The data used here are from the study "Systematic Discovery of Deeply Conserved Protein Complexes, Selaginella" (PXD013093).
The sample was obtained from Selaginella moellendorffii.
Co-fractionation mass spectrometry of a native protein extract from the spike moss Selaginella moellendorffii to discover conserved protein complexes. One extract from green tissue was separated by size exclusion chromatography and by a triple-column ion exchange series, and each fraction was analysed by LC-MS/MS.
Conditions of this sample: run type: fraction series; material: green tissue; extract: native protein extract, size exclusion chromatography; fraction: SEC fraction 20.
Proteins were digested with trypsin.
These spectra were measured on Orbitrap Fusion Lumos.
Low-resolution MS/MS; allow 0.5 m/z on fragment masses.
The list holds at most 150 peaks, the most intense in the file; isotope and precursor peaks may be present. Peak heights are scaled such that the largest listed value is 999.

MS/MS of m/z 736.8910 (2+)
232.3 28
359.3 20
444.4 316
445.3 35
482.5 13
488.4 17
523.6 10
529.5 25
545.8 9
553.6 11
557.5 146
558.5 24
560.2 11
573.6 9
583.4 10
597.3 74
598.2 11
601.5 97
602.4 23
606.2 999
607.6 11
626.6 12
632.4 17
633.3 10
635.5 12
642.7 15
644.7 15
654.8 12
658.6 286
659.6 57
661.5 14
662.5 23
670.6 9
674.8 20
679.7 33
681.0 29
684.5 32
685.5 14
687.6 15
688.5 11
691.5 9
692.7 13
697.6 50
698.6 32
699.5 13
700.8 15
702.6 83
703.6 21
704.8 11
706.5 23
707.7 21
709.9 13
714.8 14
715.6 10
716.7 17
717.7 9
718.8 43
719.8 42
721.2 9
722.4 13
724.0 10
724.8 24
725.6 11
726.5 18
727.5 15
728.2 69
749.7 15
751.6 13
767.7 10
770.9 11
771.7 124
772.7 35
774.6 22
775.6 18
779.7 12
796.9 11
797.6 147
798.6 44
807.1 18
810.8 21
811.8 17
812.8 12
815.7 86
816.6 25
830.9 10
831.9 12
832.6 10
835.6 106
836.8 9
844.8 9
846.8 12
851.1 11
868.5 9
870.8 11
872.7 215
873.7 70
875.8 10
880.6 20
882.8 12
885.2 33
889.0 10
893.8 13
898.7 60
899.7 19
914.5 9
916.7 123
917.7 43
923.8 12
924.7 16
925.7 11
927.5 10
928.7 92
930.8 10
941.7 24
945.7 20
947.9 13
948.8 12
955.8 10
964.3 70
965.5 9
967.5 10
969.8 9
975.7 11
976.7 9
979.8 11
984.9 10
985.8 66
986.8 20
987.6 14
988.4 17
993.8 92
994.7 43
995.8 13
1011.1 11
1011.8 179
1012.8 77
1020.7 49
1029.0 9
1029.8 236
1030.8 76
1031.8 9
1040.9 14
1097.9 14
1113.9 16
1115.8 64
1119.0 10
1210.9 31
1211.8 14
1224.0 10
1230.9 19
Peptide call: DFPQLTITLPDGR - 99%
Modified residues: none
Elemental formula: C66H105N17O21
Theoretical neutral mass: 1471.7671 Da
Mass error: +0.2 ppm
Share of listed intensity explained: 62%
Backbone bonds with an ion: 9 of 12
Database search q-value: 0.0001
Assignments: 232.3 [y2], 444.4 [y4], 445.3 [y4 isotope], 557.5 [y5], 558.5 [y5 isotope], 601.5 [b5], 602.4 [b5 isotope], 606.2 [y11^2+], 658.6 [y6], 659.6 [y6 isotope], 679.7 [y12^2+], 684.5 [b6-H2O], 702.6 [b6], 703.6 [b6 isotope], 728.2 [precursor-H2O^2+], 771.7 [y7], 772.7 [y7 isotope], 797.6 [b7-H2O], 815.7 [b7], 816.6 [b7 isotope], 872.7 [y8], 873.7 [y8 isotope], 898.7 [b8-H2O], 916.7 [b8], 917.7 [b8 isotope], 985.8 [y9], 986.8 [y9 isotope], 1011.8 [b9-H2O], 1029.8 [b9], 1030.8 [b9 isotope], 1210.9 [y11], 1211.8 [y11 isotope]